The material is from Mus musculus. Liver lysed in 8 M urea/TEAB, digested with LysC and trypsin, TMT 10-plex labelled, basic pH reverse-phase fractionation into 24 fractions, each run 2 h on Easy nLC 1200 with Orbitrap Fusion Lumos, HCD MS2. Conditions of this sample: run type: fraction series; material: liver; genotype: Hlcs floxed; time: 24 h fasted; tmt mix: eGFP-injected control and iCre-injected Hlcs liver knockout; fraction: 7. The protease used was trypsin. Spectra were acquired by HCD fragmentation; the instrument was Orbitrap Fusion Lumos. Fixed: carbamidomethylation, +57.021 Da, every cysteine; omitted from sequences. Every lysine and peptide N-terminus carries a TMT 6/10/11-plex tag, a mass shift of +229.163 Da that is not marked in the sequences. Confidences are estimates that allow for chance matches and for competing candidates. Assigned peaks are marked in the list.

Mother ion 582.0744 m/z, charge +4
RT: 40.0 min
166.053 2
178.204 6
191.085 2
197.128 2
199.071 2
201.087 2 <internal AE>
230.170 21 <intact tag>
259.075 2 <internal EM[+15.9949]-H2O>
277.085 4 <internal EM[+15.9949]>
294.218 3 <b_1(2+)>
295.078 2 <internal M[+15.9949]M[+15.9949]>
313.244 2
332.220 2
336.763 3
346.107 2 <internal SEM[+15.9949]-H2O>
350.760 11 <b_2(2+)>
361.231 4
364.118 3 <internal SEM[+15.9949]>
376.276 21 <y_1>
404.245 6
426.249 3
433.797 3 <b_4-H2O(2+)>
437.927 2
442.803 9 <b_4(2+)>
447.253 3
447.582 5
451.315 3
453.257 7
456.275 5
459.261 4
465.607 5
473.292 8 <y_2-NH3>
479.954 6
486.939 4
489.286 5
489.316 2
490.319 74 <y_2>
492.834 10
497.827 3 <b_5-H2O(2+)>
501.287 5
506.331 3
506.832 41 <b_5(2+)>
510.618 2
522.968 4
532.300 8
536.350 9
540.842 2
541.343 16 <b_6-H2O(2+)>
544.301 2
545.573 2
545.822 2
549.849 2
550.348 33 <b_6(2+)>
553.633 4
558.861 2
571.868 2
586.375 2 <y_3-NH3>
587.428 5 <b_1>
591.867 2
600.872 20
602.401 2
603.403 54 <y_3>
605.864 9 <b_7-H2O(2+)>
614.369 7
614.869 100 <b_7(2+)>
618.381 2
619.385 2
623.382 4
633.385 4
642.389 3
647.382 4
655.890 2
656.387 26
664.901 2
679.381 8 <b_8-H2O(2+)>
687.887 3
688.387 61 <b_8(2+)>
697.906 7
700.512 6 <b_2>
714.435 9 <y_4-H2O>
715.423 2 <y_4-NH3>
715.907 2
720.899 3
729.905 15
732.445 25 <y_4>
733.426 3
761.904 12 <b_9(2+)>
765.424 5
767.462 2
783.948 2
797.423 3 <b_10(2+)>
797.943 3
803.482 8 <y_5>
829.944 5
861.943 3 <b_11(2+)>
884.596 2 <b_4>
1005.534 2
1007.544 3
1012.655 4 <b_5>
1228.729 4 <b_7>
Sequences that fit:
1. KLPSQSEM[+15.9949]M[+15.9949]AEINK (almost certain, 99%)
Modified residues: oxidation on M8 and oxidation on M9; Precursor error: -0.1 ppm; Matched intensity: 68%; Backbone bonds with an ion: 12 of 13; Protein match: Flavin-containing monooxygenase 5 (Fmo5, P97872); Location: 398-411; Observed mass: 2324.268 Da; Stretches of unproven order: P3-S4